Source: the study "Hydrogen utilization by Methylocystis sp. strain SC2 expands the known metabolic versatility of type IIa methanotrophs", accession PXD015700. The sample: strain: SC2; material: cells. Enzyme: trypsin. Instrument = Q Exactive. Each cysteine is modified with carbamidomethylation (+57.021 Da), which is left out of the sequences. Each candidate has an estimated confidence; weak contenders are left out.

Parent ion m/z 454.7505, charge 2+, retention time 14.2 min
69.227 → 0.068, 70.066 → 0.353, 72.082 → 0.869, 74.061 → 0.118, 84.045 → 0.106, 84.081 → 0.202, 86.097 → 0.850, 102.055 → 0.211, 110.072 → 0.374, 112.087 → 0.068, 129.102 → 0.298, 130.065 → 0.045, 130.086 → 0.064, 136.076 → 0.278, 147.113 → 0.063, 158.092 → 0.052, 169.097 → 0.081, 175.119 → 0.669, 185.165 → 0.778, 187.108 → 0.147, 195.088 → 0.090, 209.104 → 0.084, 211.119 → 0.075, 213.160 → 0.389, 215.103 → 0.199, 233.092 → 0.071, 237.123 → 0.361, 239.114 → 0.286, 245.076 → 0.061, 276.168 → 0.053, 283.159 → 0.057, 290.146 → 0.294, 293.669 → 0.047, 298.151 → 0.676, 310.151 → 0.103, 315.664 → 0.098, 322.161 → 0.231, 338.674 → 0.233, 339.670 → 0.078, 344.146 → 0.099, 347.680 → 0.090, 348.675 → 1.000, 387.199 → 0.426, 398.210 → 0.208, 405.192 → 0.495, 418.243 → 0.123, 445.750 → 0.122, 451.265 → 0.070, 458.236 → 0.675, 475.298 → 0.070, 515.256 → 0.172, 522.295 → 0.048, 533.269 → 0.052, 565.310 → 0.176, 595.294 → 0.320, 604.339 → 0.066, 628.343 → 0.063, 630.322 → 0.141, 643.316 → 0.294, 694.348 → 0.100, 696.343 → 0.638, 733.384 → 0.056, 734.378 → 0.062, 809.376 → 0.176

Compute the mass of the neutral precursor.
907.486 Da, found by subtracting 1.00728 from the m/z and multiplying the difference by 2.

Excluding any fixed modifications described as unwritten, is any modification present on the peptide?
No modifications to list.

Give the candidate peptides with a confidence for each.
{"LVTHAPDR": 0.99}

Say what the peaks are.
175.12: y1, 290.15: y2, 387.20: y3, 458.24: y4, 595.29: y5, 298.15: y5^2+, 696.34: y6, 348.68: y6^2+, 398.21: y7^2+, 213.16: b2, 451.27: b4, 734.38: b7, 158.09: y1-17, 339.67: y6-18^2+, 185.17: a2, 445.75: parent-18^2+, 169.10: AP internal, 209.10: HA internal, 211.12: TH-28 internal, 239.11: TH internal, 310.15: THA internal, 70.07: immonium P, 72.08: immonium V, 74.06: immonium T, 86.10: immonium L/I, 110.07: immonium H, 112.09: immonium R-17

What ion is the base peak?
The peak at m/z 348.675 is y6^2+: the last 6 residues (THAPDR), charge 2+.

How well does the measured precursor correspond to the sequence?
Theory gives m/z 454.7511; the error is then -1.2 ppm.

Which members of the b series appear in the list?
b2, b4 and b7.

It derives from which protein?
propionyl-CoA carboxylase (pccA, A0A9W6GSV2, Methylocystis echinoides), residues 394 to 401 (not unique: other genes encoding it, 2).